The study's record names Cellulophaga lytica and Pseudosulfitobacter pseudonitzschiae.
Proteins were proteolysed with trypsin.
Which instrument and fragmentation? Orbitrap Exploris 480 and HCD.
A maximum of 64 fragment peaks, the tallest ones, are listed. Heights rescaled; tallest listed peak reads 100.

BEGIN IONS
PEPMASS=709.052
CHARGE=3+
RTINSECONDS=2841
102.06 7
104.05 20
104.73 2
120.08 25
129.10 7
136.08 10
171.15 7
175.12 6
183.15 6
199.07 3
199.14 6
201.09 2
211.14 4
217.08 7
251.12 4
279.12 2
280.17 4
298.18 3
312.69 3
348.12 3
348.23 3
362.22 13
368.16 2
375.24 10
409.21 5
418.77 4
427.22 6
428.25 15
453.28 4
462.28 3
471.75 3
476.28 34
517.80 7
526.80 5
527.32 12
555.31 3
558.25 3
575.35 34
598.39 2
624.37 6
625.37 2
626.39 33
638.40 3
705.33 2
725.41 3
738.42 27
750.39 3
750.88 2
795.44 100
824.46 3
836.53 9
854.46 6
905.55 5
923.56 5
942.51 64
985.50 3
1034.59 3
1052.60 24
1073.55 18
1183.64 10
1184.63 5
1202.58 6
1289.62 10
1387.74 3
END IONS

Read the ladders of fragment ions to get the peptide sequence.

Neutral mass 2124.134 Da (precursor m/z 709.052, 3+).

In the y series, reading runs from the C-terminus and begins at water plus a proton (19.018):
y1 175.12: +156.10 = R
y3 375.24: +200.12 = a mass that would fit L/I + S, or T + V
y4 476.28: +101.04 = T
y5 575.35: +99.07 = V
y6 738.42: +163.07 = Y
y7 795.44: +57.02 = G
y8 942.51: +147.07 = F
y9 1073.55: +131.04 = M
y10 1202.58: +129.03 = E
y11 1289.62: +87.04 = S
Final y -> MH+: 835.52 = a gap, left open

b ions, from the N-terminus, starting at a proton (1.007):
b2 199.14: +198.13 = a gap consistent with V + V
b(n) 527.32: +328.18 = a gap, left open
b(n) 626.39: +99.07 = V
b(n) 836.53: +210.14 = a mass that would fit L/I + P
b(n) 923.56: +87.03 = S
b(n) 1052.60: +129.04 = E
b(n) 1183.64: +131.04 = M
b(n) 1387.74: +204.10 = a mass that would fit F + G

From these steps alone: {198.13}{328.18}V{210.14}SEMFGYVT{200.12}R.

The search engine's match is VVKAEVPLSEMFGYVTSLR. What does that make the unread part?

198.13 = VV (calculated 198.137)
328.18 = KAE (calculated 328.175)
210.14 = PL (calculated 210.137)
200.12 = SL (calculated 200.116)
The whole peptide comes to 2124.129 Da, against 2124.134 measured.

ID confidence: very strong
Annotation: 795.44 [y7]; 942.51 [y8]; 575.35 [y5]; 476.28 [y4]; 626.39 [b6]; 738.42 [y6]; 120.08 [imm. F]; 1052.60 [b10]; 104.05 [imm. M]; 1073.55 [y9]; 428.25 [int. VKAE]; 362.22 [b7++]; 527.32 [b5]; 136.08 [imm. Y]; 1183.64 [b11]; 1289.62 [y11]; 375.24 [y3]; 836.53 [b8]; 517.80 [b10-H2O++]; 217.08 [int. SE]; 102.06 [imm. E]; 171.15 [a2]; 1202.58 [y10]; 427.22 [int. PLSE]; 199.14 [b2]; 175.12 [y1]; 183.15 [int. PL-CO]; 905.55 [b9-H2O]; 526.80 [b10++]; 923.56 [b9]; 280.17 [int. PLS-H2O]; 453.28 [b9-H2O++]; 211.14 [int. PL]; 251.12 [int. MF-CO]; 418.77 [b8++]; 1034.59 [b10-H2O]; 298.18 [int. PLS]; 348.12 [int. SEM]; 199.07 [int. SE-H2O]; 471.75 [y8++]; 1387.74 [b13]; 462.28 [b9++]; 705.33 [int. PLSEMF]; 201.09 [int. AE]; 279.12 [int. MF]; 598.39 [a6]; 368.16 [int. FGY]